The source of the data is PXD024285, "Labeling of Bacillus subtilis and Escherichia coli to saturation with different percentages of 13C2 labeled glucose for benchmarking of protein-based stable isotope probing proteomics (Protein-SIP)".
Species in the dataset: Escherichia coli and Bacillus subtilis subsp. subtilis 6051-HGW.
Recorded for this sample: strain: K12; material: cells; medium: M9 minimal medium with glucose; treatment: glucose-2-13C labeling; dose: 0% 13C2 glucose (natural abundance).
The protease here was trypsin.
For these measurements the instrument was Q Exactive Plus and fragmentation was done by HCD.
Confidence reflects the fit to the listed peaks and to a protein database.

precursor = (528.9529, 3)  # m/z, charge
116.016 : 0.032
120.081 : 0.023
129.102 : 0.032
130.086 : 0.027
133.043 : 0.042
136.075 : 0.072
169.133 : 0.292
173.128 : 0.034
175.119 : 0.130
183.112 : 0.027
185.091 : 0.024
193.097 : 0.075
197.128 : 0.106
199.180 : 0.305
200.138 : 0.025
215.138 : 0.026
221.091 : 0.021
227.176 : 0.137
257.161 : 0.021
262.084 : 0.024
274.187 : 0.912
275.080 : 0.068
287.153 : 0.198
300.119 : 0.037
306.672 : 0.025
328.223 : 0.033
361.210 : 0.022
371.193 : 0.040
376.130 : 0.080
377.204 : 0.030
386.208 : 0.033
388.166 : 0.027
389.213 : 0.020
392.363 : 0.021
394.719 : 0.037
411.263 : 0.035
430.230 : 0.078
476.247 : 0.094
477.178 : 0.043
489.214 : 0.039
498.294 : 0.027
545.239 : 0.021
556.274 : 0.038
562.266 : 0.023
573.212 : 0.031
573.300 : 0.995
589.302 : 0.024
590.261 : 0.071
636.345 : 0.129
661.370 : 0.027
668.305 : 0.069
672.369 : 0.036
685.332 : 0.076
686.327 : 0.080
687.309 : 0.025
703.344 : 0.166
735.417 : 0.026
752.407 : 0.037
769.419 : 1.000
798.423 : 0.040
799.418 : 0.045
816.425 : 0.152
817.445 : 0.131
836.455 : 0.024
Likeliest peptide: LLTTC[Carbamidomethyl]NIPVPSDVR (0.99)
Chemical formula: C68H117N19O22S
Precursor mass error: +1.7 ppm
Backbone bonds with an ion: 11 of 13
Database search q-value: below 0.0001
From protein: Phosphoglycerate kinase (pgk, Q8XD03)
Position in protein: 245-258
Protein's organism: Escherichia coli
Residues whose order the peaks leave open: T4-C5
Fragment annotation: 133.043 [immonium C(cam)], 169.133 [internal PV-CO], 175.119 [y1], 185.091 [internal PS], 197.128 [internal PV], 199.180 [a2], 215.138 [internal LT], 227.176 [b2], 257.161 [y2-NH3], 262.084 [internal TC[Carbamidomethyl]], 274.187 [y2], 275.080 [internal C[Carbamidomethyl]N], 287.153 [y5++], 300.119 [internal PSD], 328.223 [b3], 376.130 [internal TC[Carbamidomethyl]N], 388.166 [internal C[Carbamidomethyl]NI], 389.213 [y3], 411.263 [b4-H2O], 476.247 [y4], 477.178 [internal TTC[Carbamidomethyl]N], 489.214 [internal TC[Carbamidomethyl]NI], 556.274 [y5-NH3], 573.300 [y5], 589.302 [b5], 672.369 [y6], 685.332 [b6-H2O], 703.344 [b6], 769.419 [y7], 798.423 [b7-H2O], 816.425 [b7]